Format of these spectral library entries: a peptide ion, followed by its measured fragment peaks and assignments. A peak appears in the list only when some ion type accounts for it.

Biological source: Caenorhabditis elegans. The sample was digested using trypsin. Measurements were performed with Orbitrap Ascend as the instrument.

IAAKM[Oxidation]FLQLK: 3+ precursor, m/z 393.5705
- 84.04;4 immonium Q-NH3
- 84.08;25 immonium K-NH3
- 86.10;100 immonium L/I
- 101.07;7 immonium Q
- 115.09;5 int(AA-CO)
- 120.08;11 immonium F
- 129.10;56 y1-H2O
- 130.09;10 y1-NH3
- 143.08;7 int(AA)
- 147.11;19 y1
- 157.13;12 a2
- 185.13;5 b2
- 200.14;9 int(AK)
- 238.16;8 b3-H2O
- 256.17;4 b3
- 260.20;10 y2
- 271.18;5 int(AAK)
- 370.24;4 y3-H2O
- 371.23;4 y3-NH3
- 388.26;4 y3
- 430.27;5 y7-CH4SO++
- 462.27;17 y7++
- 465.79;7 y8-CH4SO++
- 497.79;27 y8++
- 501.31;49 y9-CH4SO++
- 533.31;57 y9++
- 648.41;16 y5
- 678.36;5 b6
- 731.45;20 y6-CH4SO
- 795.44;22 y6
- 923.54;5 y7
Reliability: 99%

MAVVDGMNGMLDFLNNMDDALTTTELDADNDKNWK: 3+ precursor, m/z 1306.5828
- 175.09;66 a2
- 203.08;80 b2
- 302.15;100 b3
- 373.23;13 a4
- 401.22;19 b4
- 516.25;19 b5
- 555.26;11 b6-H2O
- 573.27;12 b6
- 575.33;24 y4
- 775.36;15 y13++
- 775.86;26 y13++ M+1
- 804.40;29 y6
- 825.88;34 y14++
- 875.37;15 b9
- 919.42;17 y7
- 990.47;45 y8
- 1105.49;35 y9
- 1119.50;12 b11
- 1206.53;15 a12
- 1212.54;21 y21++
- 1213.04;44 y21++ M+1
- 1218.57;32 y10
- 1234.54;12 b12
- 1235.53;13 b12 M+1
- 1269.08;21 y22++
- 1342.62;24 y23++
- 1347.62;20 y11
- 1400.13;35 y24++
- 1448.66;31 y12
- 1456.66;27 y25++
- 1457.17;74 y25++ M+1
- 1549.71;21 y13
- 1550.70;31 y27++
- 1607.72;21 y28++
- 1608.22;64 y28++ M+1
- 1650.77;41 y14
- 1701.76;17 y30++
- 1702.25;49 y30++ M+1
- 1750.77;14 y31-NH3++
- 1759.26;21 y31++
- 1759.77;64 y31++ M+1
- 1763.85;16 y15
- 1834.89;15 y16
- 1835.88;19 y16 M+1
Reliability: 99%